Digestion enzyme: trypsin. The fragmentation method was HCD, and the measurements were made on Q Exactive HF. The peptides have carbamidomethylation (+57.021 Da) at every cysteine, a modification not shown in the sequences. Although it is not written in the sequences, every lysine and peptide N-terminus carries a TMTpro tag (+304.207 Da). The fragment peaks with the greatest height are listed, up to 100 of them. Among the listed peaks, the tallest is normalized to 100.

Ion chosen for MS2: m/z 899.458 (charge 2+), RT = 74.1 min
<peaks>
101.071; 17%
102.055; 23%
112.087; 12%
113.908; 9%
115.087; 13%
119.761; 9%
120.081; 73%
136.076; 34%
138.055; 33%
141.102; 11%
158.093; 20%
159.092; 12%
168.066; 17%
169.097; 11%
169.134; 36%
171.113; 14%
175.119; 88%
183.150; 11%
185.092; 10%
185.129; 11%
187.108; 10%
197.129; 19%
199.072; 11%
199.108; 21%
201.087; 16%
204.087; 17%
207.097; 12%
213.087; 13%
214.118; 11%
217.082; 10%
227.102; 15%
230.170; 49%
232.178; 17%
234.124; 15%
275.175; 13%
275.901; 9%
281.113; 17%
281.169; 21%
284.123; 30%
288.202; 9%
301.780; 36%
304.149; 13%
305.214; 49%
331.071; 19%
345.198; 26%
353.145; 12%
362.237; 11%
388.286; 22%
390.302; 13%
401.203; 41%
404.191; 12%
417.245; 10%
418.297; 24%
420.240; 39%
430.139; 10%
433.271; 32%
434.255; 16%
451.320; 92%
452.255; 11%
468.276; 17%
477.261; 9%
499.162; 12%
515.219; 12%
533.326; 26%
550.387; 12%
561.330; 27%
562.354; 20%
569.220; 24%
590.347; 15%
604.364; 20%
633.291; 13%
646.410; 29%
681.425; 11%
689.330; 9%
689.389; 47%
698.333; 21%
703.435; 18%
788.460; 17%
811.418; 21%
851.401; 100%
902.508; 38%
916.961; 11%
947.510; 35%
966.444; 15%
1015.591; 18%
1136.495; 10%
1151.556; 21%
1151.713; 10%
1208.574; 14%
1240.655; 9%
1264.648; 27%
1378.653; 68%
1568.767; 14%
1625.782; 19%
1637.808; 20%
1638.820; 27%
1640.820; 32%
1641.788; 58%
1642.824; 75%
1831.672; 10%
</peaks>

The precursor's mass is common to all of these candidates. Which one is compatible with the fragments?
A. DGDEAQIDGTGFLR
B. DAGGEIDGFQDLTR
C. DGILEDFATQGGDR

C, DGILEDFATQGGDR.

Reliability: good
Assigned peaks: y(1) = 175.119; y(4) = 404.191; y(6) = 633.291; y(8) = 851.401; y(9) = 966.444; y(11) = 1208.574; y(13) = 1378.653; b(1) = 420.240; b(2) = 477.261; b(3) = 590.347; b(4) = 703.435; b(6) = 947.510; y(1)-NH3 = 158.093; y(5)-NH3 = 515.219; a(3) = 562.354; immonium Q = 101.071; immonium E = 102.055; immonium R-NH3 = 112.087; immonium F = 120.081; whole tag = 305.214